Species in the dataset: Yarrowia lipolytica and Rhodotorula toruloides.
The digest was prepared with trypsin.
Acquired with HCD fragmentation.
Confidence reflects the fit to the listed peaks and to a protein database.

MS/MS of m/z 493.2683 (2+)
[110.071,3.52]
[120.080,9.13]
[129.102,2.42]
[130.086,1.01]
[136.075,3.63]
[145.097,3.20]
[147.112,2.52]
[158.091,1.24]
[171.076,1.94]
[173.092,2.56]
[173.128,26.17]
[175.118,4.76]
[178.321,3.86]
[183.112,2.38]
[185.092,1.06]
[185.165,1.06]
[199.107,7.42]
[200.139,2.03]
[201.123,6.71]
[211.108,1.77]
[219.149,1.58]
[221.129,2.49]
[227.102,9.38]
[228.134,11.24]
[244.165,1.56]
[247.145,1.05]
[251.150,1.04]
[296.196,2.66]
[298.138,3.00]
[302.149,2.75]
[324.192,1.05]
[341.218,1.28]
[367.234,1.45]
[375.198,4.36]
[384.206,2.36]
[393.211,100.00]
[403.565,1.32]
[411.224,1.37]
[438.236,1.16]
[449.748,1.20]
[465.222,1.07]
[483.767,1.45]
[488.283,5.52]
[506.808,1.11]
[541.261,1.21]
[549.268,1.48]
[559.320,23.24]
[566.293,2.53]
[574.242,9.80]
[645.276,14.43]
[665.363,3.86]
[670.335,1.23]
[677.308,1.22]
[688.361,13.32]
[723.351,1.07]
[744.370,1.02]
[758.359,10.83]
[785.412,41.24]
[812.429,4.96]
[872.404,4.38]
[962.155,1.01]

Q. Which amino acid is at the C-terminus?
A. Arginine, written R.

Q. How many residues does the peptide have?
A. Number of residues: 9.

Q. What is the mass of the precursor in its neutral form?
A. Computed: 984.522 Da. Method: (m/z − 1.00728) × 2.

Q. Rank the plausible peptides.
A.
1) SLPEALAER 99%

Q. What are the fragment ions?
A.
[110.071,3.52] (unassigned)
[120.080,9.13] (unassigned)
[129.102,2.42] (unassigned)
[130.086,1.01] (unassigned)
[136.075,3.63] (unassigned)
[145.097,3.20] (unassigned)
[147.112,2.52] (unassigned)
[158.091,1.24] (y_1-NH3)
[171.076,1.94] (unassigned)
[173.092,2.56] (unassigned)
[173.128,26.17] (a_2)
[175.118,4.76] (y_1)
[178.321,3.86] (unassigned)
[183.112,2.38] (b_2-H2O)
[185.092,1.06] (unassigned)
[185.165,1.06] (unassigned)
[199.107,7.42] (internal PE-CO)
[200.139,2.03] (unassigned)
[201.123,6.71] (b_2)
[211.108,1.77] (unassigned)
[219.149,1.58] (unassigned)
[221.129,2.49] (unassigned)
[227.102,9.38] (internal PE)
[228.134,11.24] (unassigned)
[244.165,1.56] (unassigned)
[247.145,1.05] (unassigned)
[251.150,1.04] (unassigned)
[296.196,2.66] (unassigned)
[298.138,3.00] (internal PEA)
[302.149,2.75] (unassigned)
[324.192,1.05] (unassigned)
[341.218,1.28] (unassigned)
[367.234,1.45] (unassigned)
[375.198,4.36] (y_3)
[384.206,2.36] (y_7-H2O^2)
[393.211,100.00] (y_7^2)
[403.565,1.32] (unassigned)
[411.224,1.37] (internal LPEA)
[438.236,1.16] (unassigned)
[449.748,1.20] (y_8^2)
[465.222,1.07] (unassigned)
[483.767,1.45] (unassigned)
[488.283,5.52] (y_4)
[506.808,1.11] (unassigned)
[541.261,1.21] (unassigned)
[549.268,1.48] (unassigned)
[559.320,23.24] (y_5)
[566.293,2.53] (unassigned)
[574.242,9.80] (unassigned)
[645.276,14.43] (unassigned)
[665.363,3.86] (unassigned)
[670.335,1.23] (unassigned)
[677.308,1.22] (unassigned)
[688.361,13.32] (y_6)
[723.351,1.07] (unassigned)
[744.370,1.02] (unassigned)
[758.359,10.83] (unassigned)
[785.412,41.24] (y_7)
[812.429,4.96] (unassigned)
[872.404,4.38] (unassigned)
[962.155,1.01] (unassigned)

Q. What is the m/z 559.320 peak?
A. At m/z 559.320 the ion is y_5, which denotes the last 5 residues (ALAER), charge 1+.

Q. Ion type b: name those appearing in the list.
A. b2.